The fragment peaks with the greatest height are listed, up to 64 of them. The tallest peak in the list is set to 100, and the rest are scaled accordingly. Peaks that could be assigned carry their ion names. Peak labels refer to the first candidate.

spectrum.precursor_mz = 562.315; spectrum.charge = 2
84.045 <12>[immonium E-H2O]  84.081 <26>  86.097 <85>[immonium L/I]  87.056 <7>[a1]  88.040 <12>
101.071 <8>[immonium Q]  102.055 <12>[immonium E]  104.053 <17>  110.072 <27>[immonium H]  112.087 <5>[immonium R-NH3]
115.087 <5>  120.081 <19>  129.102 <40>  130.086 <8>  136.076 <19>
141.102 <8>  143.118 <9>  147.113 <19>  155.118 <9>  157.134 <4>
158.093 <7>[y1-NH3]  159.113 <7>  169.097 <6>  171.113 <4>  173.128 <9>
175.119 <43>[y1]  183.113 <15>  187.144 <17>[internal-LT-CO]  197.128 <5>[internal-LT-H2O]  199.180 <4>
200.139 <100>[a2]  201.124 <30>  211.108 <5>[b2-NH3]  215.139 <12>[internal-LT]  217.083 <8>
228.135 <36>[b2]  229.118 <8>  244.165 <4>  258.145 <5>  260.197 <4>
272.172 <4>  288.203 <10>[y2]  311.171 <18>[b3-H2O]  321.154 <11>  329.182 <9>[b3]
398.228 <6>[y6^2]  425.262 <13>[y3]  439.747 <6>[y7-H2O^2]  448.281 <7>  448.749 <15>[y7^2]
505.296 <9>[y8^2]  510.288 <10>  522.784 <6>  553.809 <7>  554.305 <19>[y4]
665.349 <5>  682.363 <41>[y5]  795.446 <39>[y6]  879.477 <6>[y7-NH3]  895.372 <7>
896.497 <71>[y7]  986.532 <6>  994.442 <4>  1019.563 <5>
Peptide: NLTLQEHLR 0.99
Mods: none | Monoisotopic mass: 1122.6146 Da | Share of listed intensity explained: 63% | Bonds covered: 8 of 8 | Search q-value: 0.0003 | Measured neutral mass: 1122.615 Da

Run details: Species listed for the study: Homo sapiens and Mus musculus. Digestion: trypsin. Analysis was carried out on Q Exactive.